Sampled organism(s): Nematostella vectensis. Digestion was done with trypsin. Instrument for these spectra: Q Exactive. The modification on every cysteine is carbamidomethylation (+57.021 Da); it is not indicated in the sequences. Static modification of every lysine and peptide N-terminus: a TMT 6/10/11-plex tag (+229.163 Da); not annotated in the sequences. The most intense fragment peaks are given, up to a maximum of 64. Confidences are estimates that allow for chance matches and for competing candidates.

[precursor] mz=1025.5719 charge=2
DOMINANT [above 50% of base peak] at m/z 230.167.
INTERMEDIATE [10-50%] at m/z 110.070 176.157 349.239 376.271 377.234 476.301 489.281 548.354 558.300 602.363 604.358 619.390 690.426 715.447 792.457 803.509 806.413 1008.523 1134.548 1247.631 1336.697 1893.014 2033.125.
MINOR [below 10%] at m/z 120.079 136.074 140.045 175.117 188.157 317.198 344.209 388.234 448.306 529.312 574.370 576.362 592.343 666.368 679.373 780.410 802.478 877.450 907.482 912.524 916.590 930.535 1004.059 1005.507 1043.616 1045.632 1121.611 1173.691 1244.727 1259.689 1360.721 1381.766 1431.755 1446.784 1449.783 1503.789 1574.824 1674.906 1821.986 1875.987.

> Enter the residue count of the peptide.
Residues: 15.

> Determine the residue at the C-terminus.
That is lysine (K).

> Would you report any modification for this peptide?
No.

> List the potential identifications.
1. FVQSDAQEILAAATK - 0.90

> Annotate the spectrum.
120.079 (imm(F)); 230.167 (tag ion); 349.239 (a(1)); 376.271 (y(1)); 377.234 (b(1)); 448.306 (a(2)); 476.301 (b(2)); 548.354 (y(3)); 576.362 (a(3)); 602.363 (y(4)-NH3); 604.358 (b(3)); 619.390 (y(4)); 690.426 (y(5)); 803.509 (y(6)); 806.413 (b(5)); 877.450 (b(6)); 916.590 (y(7)); 1005.507 (b(7)); 1045.632 (y(8)); 1134.548 (b(8)); 1173.691 (y(9)); 1244.727 (y(10)); 1247.631 (b(9)); 1360.721 (b(10)); 1431.755 (b(11)); 1446.784 (y(12))